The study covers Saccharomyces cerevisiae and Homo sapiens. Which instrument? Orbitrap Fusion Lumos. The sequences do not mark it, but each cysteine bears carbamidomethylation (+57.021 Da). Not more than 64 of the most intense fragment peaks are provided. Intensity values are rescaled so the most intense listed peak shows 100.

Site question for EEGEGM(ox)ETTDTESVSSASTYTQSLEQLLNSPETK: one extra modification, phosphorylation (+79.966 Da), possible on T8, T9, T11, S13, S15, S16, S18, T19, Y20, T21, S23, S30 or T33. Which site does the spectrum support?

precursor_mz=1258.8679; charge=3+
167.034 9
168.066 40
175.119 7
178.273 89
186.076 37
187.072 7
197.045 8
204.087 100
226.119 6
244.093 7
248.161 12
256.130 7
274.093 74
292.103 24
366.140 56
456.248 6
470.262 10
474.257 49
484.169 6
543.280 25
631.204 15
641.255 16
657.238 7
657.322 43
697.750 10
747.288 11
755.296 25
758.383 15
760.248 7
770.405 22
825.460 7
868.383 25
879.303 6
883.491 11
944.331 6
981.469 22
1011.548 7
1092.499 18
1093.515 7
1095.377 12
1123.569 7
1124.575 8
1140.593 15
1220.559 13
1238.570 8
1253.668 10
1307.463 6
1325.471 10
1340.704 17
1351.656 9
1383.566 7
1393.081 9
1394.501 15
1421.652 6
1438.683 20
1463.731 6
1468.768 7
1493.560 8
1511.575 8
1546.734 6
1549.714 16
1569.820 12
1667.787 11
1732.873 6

The location is S30: EEGEGM(ox)ETTDTESVSSASTYTQSLEQLLNS(ph)PETK. Fits S30, not T33: y2 at 248.161 and y4 at 474.257. Localization to S30 is in line with y6 at 755.296, y7 at 868.383 and y8 at 981.469; localization to S23 is not. S30, not T21, is consistent with y6 at 755.296, y7 at 868.383 and y8 at 981.469.

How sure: 99%
Peak identities: 187.072 = int(EG); 244.093 = int(GEG); 248.161 = y2; 456.248 = y4-H2O; 474.257 = y4; 484.169 = b5-H2O; 543.280 = y5-H3PO4; 631.204 = b6-H2O; 641.255 = y5; 657.322 = y6-H3PO4; 755.296 = y6; 760.248 = b7-H2O; 770.405 = y7-H3PO4; 868.383 = y7; 879.303 = b8; 883.491 = y8-H3PO4; 981.469 = y8; 1011.548 = y9-H3PO4; 1092.499 = y9-NH3; 1093.515 = y9-NH3 13C; 1095.377 = b10; 1140.593 = y10-H3PO4; 1220.559 = y10-H2O; 1238.570 = y10; 1253.668 = y11-H3PO4; 1307.463 = b12-H2O; 1325.471 = b12; 1340.704 = y12-H3PO4; 1351.656 = y11; 1394.501 = b13-H2O; 1421.652 = y12-NH3; 1438.683 = y12; 1468.768 = y13-H3PO4; 1493.560 = b14-H2O; 1511.575 = b14; 1549.714 = y13-NH3; 1569.820 = y14-H3PO4; 1667.787 = y14; 1732.873 = y15-H3PO4